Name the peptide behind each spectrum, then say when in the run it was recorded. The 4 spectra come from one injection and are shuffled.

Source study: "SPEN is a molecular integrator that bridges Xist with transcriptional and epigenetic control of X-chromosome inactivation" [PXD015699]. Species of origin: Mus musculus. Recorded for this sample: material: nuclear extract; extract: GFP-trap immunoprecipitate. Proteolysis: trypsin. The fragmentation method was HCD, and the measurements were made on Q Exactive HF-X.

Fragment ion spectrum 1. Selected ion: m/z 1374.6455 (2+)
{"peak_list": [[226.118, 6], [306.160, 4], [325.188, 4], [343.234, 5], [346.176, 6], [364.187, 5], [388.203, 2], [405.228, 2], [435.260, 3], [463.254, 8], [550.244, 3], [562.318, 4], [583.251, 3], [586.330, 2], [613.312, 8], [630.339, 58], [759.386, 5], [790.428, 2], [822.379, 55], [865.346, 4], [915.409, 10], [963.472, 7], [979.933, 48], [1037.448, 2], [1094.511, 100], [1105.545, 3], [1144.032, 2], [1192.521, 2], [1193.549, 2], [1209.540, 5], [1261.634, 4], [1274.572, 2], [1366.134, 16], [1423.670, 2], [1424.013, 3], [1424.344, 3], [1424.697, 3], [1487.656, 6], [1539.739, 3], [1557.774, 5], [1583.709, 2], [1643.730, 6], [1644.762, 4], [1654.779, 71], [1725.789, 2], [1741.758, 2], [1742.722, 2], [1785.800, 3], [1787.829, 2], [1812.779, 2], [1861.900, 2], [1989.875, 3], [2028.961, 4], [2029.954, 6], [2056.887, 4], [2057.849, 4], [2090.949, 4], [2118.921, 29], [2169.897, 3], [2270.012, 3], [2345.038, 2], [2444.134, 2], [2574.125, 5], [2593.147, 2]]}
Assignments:
- y2 +MR, 306.160
- y3 +V, 405.228
- y5 +PQ, 630.339
- y6 +E, 759.386
- y8 +GF, 963.472
- y9 +M, 1094.511
- y10 +D, 1209.540
- y12 +MF, 1487.656
- y13 +R, 1643.730
- y13²⁺, 822.379
- y15²⁺ +AD, 915.409
- y16²⁺ +E, 979.933
- y17²⁺ +D, 1037.448
- y21²⁺, 1274.572
- b3 +VTY, 364.187
- b4 +V, 463.254
- b5 +V, 562.318
- b7 +LD, 790.428
- b10 +EAD, 1105.545
- b11 +R, 1261.634
- b13 +MF, 1539.739
- b14 +D, 1654.779
- b15 +M, 1785.800
- b17 +GF, 1989.875
- b18 +E, 2118.921
- b22, 2574.125
- y3-NH3, 388.203
- y5-NH3, 613.312
- y10-NH3, 1192.521
- y14-NH3, 1741.758
- y15-NH3, 1812.779
- y17-NH3, 2056.887
- y18-NH3, 2169.897
- b3-H2O, 346.176
- a4, 435.260
- a18, 2090.949
- parent-NH3²⁺, 1366.134
- internal PQ, 226.118
- internal PQV, 325.188
- internal DRMF, 550.244
Top candidate: VTYVVLDEADRMFDMGFEPQVMR 0.99
Retention time: 93.6 min

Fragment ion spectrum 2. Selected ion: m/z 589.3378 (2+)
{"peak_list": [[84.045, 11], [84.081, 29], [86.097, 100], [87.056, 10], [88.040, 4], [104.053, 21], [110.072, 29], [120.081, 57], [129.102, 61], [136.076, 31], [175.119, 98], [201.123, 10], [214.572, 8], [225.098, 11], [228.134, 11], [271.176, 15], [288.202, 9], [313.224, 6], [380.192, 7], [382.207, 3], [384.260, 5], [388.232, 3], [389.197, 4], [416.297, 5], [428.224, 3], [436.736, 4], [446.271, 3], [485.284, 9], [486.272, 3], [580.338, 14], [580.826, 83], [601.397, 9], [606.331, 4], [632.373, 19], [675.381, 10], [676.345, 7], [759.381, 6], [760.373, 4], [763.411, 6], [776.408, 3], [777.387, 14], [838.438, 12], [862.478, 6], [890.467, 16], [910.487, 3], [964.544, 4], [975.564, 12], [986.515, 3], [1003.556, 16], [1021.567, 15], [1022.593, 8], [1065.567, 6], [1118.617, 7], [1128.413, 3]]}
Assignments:
- y1 +R, 175.119
- y2 +L, 288.202
- y5 +VTL, 601.397
- y8 +SFE, 964.544
- y9 +G, 1021.567
- b6, 676.345
- b7 +T, 777.387
- b7²⁺, 389.197
- b8 +L, 890.467
- b9 +L, 1003.556
- y2-NH3, 271.176
- y3-NH3, 384.260
- b7-H2O, 759.381
- b7-H2O²⁺, 380.192
- b8-H2O²⁺, 436.736
- b9-NH3, 986.515
- a8, 862.478
- a9, 975.564
- parent-H2O²⁺, 580.338
- parent-NH3²⁺, 580.826
- internal VT, 201.123
- immonium E-H2O, 84.045
- immonium L/I, 86.097
- immonium F, 120.081
Top candidate: RGSFEVTLLR 0.99
Retention time: 48.6 min

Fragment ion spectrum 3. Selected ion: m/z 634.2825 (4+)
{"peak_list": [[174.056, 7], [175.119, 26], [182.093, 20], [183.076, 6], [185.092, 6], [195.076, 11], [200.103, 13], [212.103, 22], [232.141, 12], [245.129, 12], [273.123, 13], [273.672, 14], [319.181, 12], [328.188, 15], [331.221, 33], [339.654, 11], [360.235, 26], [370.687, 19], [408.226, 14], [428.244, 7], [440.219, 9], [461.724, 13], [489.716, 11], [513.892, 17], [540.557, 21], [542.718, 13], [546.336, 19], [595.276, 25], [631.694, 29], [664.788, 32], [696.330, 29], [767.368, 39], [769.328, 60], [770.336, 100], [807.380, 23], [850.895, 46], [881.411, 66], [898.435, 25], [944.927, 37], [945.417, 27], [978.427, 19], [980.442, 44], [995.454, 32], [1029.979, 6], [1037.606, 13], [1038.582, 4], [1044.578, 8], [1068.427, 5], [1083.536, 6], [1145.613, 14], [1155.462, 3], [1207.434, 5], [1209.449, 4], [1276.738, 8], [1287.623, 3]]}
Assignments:
- y1 +R, 175.119
- y2 +R, 331.221
- y5²⁺ +ECD, 339.654
- y10²⁺, 664.788
- y12²⁺ +PN, 770.336
- y12³⁺, 513.892
- b6, 696.330
- b7 +A, 767.368
- b8 +N, 881.411
- b9 +N, 995.454
- b14²⁺, 807.380
- b9-NH3, 978.427
- b9-NH3²⁺, 489.716
- internal NP, 212.103
Top candidate: YRTTSSANNPNLMYQDECDRR 0.99
Retention time: 34.4 min

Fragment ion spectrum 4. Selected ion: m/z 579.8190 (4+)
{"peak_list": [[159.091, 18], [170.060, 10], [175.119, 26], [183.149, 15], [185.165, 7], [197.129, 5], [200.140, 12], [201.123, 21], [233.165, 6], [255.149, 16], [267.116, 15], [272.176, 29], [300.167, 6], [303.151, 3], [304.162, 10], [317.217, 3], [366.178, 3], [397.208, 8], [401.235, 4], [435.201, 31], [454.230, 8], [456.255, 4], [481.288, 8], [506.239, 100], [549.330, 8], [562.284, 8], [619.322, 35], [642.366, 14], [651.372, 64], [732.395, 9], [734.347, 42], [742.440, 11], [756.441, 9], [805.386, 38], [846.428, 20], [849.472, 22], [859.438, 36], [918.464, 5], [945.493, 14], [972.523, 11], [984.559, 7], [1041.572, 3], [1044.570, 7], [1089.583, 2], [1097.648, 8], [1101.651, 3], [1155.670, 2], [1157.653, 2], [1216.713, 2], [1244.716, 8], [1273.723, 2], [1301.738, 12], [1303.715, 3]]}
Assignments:
- y1 +R, 175.119
- y2 +E, 304.162
- y3 +M, 435.201
- y4 +A, 506.239
- y5 +I, 619.322
- y6 +D, 734.347
- y7 +A, 805.386
- y8 +I, 918.464
- b9, 984.559
- b10 +L, 1097.648
- b10²⁺, 549.330
- b11 +F, 1244.716
- b12 +G, 1301.738
- b12²⁺, 651.372
- b14²⁺ +PI, 756.441
- b16²⁺ +AD, 849.472
- b12-H2O²⁺, 642.366
- a11, 1216.713
- internal PV, 197.129
- internal PIAD, 397.208
Top candidate: EAGFKRPVVLFGPIADIAMER 0.99
Retention time: 75.4 min